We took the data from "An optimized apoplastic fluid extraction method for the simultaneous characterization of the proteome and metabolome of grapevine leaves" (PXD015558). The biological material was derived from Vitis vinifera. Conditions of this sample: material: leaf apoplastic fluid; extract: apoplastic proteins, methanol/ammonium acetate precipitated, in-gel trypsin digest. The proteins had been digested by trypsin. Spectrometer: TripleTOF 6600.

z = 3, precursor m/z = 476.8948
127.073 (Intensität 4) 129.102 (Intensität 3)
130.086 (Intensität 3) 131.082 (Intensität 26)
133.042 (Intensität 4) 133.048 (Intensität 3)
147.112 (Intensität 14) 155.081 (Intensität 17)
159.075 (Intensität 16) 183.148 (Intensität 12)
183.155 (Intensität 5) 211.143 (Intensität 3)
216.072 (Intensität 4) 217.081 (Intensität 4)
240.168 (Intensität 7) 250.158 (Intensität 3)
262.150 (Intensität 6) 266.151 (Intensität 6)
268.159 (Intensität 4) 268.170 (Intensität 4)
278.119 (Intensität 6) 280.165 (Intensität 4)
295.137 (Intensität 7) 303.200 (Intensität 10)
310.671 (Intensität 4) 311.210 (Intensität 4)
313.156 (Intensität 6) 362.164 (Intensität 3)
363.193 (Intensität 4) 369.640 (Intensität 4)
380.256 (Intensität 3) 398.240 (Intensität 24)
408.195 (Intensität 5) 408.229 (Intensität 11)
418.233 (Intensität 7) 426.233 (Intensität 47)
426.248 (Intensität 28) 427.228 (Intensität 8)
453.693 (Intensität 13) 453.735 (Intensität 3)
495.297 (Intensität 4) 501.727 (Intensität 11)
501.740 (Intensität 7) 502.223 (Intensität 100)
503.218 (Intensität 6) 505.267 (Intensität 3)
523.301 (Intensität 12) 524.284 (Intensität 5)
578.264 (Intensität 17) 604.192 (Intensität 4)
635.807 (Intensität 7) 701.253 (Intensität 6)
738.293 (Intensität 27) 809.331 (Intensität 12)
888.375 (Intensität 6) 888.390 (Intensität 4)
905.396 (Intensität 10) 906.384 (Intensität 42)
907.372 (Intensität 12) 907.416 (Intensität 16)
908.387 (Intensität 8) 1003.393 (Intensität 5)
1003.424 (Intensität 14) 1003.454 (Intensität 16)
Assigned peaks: y1-H2O at 129.10 | y1-NH3 at 130.09 | a2 at 131.08 | immonium C(cam) at 133.04 | y1 at 147.11 | internal GP at 155.08 | b2 at 159.08 | internal PL-CO at 183.15 | internal PL at 211.14 | internal PPA at 266.15 | internal GPL at 268.17 | b4-H2O at 295.14 | y3 at 303.20 | b4 at 313.16 | y6^2+ at 369.64 | a5 at 398.24 | b5-H2O at 408.23 | y4 at 418.23 | b5 at 426.23 | b5 isotope at 427.23 | y8^2+ at 453.69 | a6 at 495.30 | y9^2+ at 502.22 | b6-H2O at 505.27 | b6 at 523.30 | y5 at 578.26 | internal PAC(cam)C(cam)N(deam) at 604.19 | y12^2+ at 635.81 | y6 at 738.29 | y7 at 809.33 | y8 at 906.38 | y9 at 1003.42
Top hit: SAGPLPPAC(cam)C(cam)N(deam)GVK
Est. probability: 0.99
PTMs: carbamidomethylation on C9, carbamidomethylation on C10 and deamidation on N11 | Order not fixed by the main ion series: S1-A2, G3-P4, G12-V13